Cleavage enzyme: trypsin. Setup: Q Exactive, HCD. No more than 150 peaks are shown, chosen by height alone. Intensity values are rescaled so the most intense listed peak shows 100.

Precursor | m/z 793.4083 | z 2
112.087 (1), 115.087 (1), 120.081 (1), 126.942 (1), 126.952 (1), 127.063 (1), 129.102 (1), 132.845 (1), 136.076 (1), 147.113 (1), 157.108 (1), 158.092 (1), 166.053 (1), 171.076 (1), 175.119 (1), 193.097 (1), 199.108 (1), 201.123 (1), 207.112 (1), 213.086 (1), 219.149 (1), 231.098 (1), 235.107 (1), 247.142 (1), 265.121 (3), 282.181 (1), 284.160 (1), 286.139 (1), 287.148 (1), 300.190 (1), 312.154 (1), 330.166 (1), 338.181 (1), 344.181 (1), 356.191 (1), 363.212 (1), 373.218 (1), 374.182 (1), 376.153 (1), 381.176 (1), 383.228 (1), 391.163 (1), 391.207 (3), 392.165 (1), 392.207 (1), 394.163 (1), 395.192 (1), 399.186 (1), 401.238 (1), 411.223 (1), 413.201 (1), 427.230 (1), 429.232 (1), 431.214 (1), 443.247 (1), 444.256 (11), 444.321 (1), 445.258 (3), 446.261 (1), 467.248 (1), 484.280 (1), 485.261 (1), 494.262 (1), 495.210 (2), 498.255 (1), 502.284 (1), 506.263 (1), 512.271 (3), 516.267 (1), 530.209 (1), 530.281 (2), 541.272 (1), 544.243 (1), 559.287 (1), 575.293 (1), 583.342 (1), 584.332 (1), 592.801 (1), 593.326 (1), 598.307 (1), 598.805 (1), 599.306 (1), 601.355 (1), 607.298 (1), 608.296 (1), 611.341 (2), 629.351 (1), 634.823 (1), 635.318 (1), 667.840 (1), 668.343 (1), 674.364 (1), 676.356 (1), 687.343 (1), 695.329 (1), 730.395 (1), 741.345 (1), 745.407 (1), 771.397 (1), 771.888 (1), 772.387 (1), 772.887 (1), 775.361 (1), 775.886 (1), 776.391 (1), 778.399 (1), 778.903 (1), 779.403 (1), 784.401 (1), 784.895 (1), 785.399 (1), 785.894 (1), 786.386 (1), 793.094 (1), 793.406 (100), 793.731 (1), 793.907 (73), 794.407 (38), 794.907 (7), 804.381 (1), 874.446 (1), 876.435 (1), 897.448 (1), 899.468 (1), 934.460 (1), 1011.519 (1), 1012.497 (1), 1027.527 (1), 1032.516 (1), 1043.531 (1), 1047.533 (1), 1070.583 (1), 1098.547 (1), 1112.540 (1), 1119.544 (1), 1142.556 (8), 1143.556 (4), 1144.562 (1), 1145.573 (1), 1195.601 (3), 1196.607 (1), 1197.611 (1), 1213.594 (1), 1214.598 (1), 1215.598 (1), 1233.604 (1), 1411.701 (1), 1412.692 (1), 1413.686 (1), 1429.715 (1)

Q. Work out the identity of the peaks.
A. 175.119 [y1], 373.218 [y3], 444.256 [y4], 559.287 [y5], 687.343 [y6], 1011.519 [y9], 506.263 [y9++], 1098.547 [y10], 1195.601 [y11], 598.307 [y11++], 676.356 [y12++], 235.107 [b2], 391.207 [b3], 575.293 [b5], 786.386 [b7], 899.468 [b8], 1027.527 [b9], 1142.556 [b10], 1213.594 [b11], 607.298 [b11++], 1411.701 [b13], 157.108 [y1-H2O], 158.092 [y1-NH3], 356.191 [y3-NH3], 427.230 [y4-NH3], 541.272 [y5-H2O], 897.448 [y8-NH3], 667.840 [y12-NH3++], 374.182 [b3-NH3], 207.112 [a2], 363.212 [a3], 784.401 [parent-H2O++], 784.895 [parent-NH3++], 793.406 [parent++], 199.108 [int(PT)], 112.087 [Imm-R-NH3], 120.081 [Imm-F], 392.207 [b3 M+1], 445.258 [y4 M+1], 446.261 [y4 M+2], 598.805 [y11++ M+1], 599.306 [y11++ M+2], 668.343 [y12-NH3++ M+1], 785.399 [parent-NH3++ M+1], 785.894 [parent-NH3++ M+2], 793.907 [parent++ M+1], 794.407 [parent++ M+2], 794.907 [parent++ M+3], 1143.556 [b10 M+1], 1144.562 [b10 M+2], 1145.573 [b10 M+3], 1196.607 [y11 M+1], 1197.611 [y11 M+2], 1214.598 [b11 M+1], 1215.598 [b11 M+2], 1412.692 [b13 M+1], 1413.686 [b13 M+2]

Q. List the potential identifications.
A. SFRPSPNLQDAPTR [very strong, 99%]